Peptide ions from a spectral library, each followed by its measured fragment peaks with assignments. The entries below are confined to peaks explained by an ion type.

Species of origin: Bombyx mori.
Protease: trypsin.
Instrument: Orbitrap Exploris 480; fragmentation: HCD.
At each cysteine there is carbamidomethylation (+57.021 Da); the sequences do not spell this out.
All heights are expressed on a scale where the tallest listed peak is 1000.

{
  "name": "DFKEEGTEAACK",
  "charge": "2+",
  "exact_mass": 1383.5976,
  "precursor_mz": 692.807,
  "Mz": [1122.513, 994.417, 976.409, 865.373, 847.365, 736.331, 684.301, 683.799, 679.309, 649.289, 635.294, 578.262, 561.760, 553.248, 520.242, 502.230, 449.219, 391.198, 378.182, 373.187, 307.144, 290.117, 289.132, 276.172, 263.103, 235.108, 147.113],
  "RelativeIntensity": [219, 1000, 272, 640, 129, 557, 89, 62, 102, 443, 232, 123, 636, 109, 249, 145, 291, 67, 291, 79, 681, 61, 95, 166, 78, 547, 284],
  "annotation": ["y10", "y9", "y9-H2O", "y8", "y8-H2O", "y7", "p-NH3^2", "p-H2O^2", "y6", "b5", "y11^2", "y5", "y10^2", "y10-NH3^2", "b4", "b4-H2O", "y4", "b3", "y3", "b3-H2O", "y2", "y2-NH3", "y2-H2O", "internal FK", "b2", "a2", "y1"]
}
Confidence in the match: 0.99

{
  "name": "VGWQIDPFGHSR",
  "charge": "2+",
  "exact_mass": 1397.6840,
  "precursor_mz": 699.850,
  "Mz": [1056.525, 1039.499, 928.466, 815.382, 683.328, 682.341, 603.304, 520.255, 519.760, 471.236, 456.233, 372.167, 357.178, 350.681, 343.178, 315.146, 262.152, 244.109, 216.114, 175.119, 159.092],
  "RelativeIntensity": [226, 114, 397, 447, 88, 78, 47, 96, 59, 149, 87, 141, 56, 59, 155, 189, 76, 210, 65, 155, 1000],
  "annotation": ["y9", "y9-NH3", "y8", "y7", "y6-NH3", "y6-H2O", "y5", "y9-NH3^2", "y9-H2O^2", "b4", "y4", "internal GWQ", "internal QID", "y6^2", "b3", "internal WQ", "y2", "internal GW", "internal GW-CO", "y1", "imm(W)"]
}
Confidence in the match: 0.99

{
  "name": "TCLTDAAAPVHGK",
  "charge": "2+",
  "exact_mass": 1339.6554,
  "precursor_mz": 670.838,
  "Mz": [1079.589, 966.504, 865.456, 750.427, 679.392, 608.356, 537.316, 375.169, 341.192, 262.086, 234.091, 204.135, 147.113],
  "RelativeIntensity": [523, 700, 392, 321, 257, 310, 670, 205, 543, 1000, 237, 180, 384],
  "annotation": ["y11", "y10", "y9", "y8", "y7", "y6", "y5", "b3", "y3", "b2", "a2", "y2", "y1"]
}
Confidence in the match: 0.99

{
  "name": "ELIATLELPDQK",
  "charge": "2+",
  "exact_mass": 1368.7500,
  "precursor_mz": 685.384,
  "Mz": [1127.634, 1014.549, 943.513, 842.465, 729.380, 600.337, 510.296, 487.253, 470.228, 469.241, 415.220, 356.220, 344.183, 341.146, 338.209, 275.172, 258.145, 257.162, 243.134, 225.124, 215.140, 213.087, 185.129, 157.134, 147.113],
  "RelativeIntensity": [94, 336, 250, 189, 203, 269, 114, 1000, 84, 79, 113, 157, 77, 147, 159, 267, 173, 100, 848, 207, 986, 76, 96, 94, 176],
  "annotation": ["y10", "y9", "y8", "y7", "y6", "y5", "b5-H2O", "y4", "y4-NH3", "y4-H2O", "internal ATLE", "b3", "internal TLE", "internal PDQ", "b3-H2O", "y2", "y2-NH3", "y2-H2O", "b2", "b2-H2O", "a2", "internal PD", "internal IA", "internal IA-CO", "y1"]
}
Confidence in the match: 0.99

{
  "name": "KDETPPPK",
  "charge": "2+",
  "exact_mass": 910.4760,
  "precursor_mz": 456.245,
  "Mz": [783.392, 668.337, 650.320, 571.275, 553.264, 474.227, 447.733, 438.276, 341.220, 286.141, 244.166, 244.134, 227.103, 226.155, 226.120, 195.114, 147.113, 130.087, 129.102, 101.108],
  "RelativeIntensity": [302, 90, 64, 188, 65, 153, 144, 394, 198, 73, 450, 81, 67, 92, 119, 62, 234, 124, 1000, 91],
  "annotation": ["y7", "b6", "b6-H2O", "b5", "b5-H2O", "b4", "p-NH3^2", "y4", "y3", "b5^2", "y2", "b2", "b2-NH3", "y2-H2O", "b2-H2O", "internal PP", "y1", "y1-NH3", "y1-H2O", "a1"]
}
Confidence in the match: 0.99

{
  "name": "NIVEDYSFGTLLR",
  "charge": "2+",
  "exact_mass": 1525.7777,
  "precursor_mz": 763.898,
  "Mz": [1299.663, 1281.658, 1200.594, 1182.582, 1071.552, 956.522, 793.460, 706.430, 559.362, 344.146, 327.204, 288.204, 228.135, 215.140, 213.161, 200.140, 185.165, 175.120, 158.093],
  "RelativeIntensity": [517, 30, 455, 57, 274, 263, 181, 96, 79, 52, 112, 30, 417, 28, 32, 1000, 38, 167, 25],
  "annotation": ["y11", "y11-H2O", "y10", "y10-H2O", "y9", "y8", "y7", "y6", "y5", "internal VED", "b3", "y2", "b2", "internal TL", "internal IV", "a2", "internal IV-CO", "y1", "y1-NH3"]
}
Confidence in the match: 0.99